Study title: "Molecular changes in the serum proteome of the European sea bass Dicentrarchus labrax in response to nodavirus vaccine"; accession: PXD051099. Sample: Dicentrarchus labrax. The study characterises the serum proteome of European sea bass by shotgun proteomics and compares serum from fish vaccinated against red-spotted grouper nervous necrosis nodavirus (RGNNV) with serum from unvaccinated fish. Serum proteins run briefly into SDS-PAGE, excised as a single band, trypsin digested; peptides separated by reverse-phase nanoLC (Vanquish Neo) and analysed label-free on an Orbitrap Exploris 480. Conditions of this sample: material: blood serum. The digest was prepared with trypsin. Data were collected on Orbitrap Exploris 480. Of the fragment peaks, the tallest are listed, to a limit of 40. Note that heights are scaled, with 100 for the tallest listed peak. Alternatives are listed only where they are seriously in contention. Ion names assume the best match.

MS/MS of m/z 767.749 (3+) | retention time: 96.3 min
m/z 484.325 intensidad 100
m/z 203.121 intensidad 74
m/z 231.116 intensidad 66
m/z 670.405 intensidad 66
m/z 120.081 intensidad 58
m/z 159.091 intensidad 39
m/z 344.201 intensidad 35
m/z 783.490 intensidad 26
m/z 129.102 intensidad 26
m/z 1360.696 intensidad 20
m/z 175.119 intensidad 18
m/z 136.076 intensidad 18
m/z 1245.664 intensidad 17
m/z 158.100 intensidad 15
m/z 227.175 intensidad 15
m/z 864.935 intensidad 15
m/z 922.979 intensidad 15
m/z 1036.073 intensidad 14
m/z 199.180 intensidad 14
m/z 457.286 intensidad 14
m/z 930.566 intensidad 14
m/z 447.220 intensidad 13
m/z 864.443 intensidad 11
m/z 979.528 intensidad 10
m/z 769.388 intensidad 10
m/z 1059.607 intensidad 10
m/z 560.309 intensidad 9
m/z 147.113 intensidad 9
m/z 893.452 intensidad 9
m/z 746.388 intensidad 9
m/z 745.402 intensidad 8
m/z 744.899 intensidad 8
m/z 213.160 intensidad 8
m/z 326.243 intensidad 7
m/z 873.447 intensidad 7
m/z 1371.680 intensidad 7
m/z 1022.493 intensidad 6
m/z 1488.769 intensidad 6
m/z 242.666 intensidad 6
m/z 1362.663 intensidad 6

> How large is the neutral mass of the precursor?
The value is 2300.225 Da, the product of (m/z − 1.00728) and 3.

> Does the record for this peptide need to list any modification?
None to report.

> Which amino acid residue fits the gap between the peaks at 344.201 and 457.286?
A difference of 113.085 is observed; it matches leucine or isoleucine (L/I), residue mass 113.084.

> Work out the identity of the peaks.
imm(F) = 120.081, imm(W) = 159.091, y1 = 175.119, internal IL-CO = 199.180, a2 = 203.121, internal VI = 213.160, internal IL = 227.175, b2 = 231.116, y4^2+ = 242.666, internal VIL = 326.243, b3 = 344.201, b4 = 457.286, y4 = 484.325, y5 = 670.405, y12^2+ = 744.899, y12^2+ 13C = 745.402, y6 = 783.490, y14-H2O^2+ = 864.443, y14-NH3^2+ = 864.935, y14^2+ = 873.447, y15^2+ = 922.979, y7 = 930.566, y16^2+ = 979.528, y17^2+ = 1036.073, y8 = 1059.607, y10 = 1245.664, y11 = 1360.696, b12 = 1371.680, y12 = 1488.769

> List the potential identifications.
- MVILVQEKDGEEFLWPVLR | 0.99

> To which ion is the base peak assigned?
m/z 484.325 is y4: the last 4 residues (PVLR), charge 1+.

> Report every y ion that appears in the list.
y1, y4, y5, y6, y7, y8, y10, y11, y12, y14, y15, y16 and y17.

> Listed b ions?
b2, b3, b4 and b12.

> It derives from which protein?
Inter-alpha-trypsin inhibitor heavy chain 3b, tandem duplicate 1 (LOC127372346, A0A8P4KPX1), residues 823 to 841.